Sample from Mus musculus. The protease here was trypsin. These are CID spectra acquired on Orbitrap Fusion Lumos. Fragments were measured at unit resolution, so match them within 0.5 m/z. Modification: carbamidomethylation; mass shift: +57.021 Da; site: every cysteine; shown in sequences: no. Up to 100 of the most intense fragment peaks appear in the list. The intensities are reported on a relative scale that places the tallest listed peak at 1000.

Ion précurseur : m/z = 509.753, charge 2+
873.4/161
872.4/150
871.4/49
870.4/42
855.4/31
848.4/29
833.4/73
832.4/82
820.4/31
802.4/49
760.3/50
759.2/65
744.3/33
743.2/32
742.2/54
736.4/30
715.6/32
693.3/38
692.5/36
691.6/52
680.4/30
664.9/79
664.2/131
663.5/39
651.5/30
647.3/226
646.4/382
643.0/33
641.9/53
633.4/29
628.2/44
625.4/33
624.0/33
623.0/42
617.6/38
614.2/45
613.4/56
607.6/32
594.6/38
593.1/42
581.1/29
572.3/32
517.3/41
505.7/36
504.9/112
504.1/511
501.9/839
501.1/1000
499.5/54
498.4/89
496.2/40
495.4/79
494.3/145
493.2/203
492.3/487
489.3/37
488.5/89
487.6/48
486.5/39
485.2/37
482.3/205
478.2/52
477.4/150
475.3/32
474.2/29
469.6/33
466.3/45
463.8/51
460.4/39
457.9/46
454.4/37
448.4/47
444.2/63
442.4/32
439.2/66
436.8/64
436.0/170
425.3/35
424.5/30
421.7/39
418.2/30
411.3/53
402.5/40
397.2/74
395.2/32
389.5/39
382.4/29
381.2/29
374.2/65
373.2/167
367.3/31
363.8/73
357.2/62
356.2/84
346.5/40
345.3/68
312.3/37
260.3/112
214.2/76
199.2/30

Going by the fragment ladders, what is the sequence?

Precursor m/z 509.753, charge 2+, neutral mass 1017.491 Da.

y ions: C-terminus first, starting mass water plus a proton (19.018):
y2 260.3: +241.3 = perhaps K/Q + L/I (order unknown)
y4 517.3: +257.0 = perhaps A + W, or C(+57.02) + P, or E + K/Q, or R + T (order unknown)
y5 646.4: +129.1 = E
y6 832.4: +186.0 = W
Gap between the last y ion and the whole peptide (MH+): 186.1 = W

b ions: N-terminus first, starting mass one proton (1.007):
b2 373.2: +372.2 = a mass that would fit W + W
b? 872.4: +499.2 = a gap (residues unknown)
Whole peptide (MH+, less water) minus the last b ion: 128.1 = K/Q

b 872.4 plus y 260.3 differs from the neutral mass plus two protons by 113.2 = L/I

Result: WWE<gap 257.0>L(K/Q), incomplete where a mass is shown. L = Leu or Ile.

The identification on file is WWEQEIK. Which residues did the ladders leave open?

QE accounts for the 257.0 gap (calc. 257.101).
Total: 1017.492 Da calculated, 1017.491 Da from the precursor.

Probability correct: 99%
Fragment ions: 260.3 y2+, 517.3 y4+, 646.4 y5+, 832.4 y6+, 373.2 b2+, 872.4 b6+, 356.2 b2-NH3+, 855.4 b6-NH3+, 345.3 a2+, 474.2 a3+, 501.1 parent-H2O++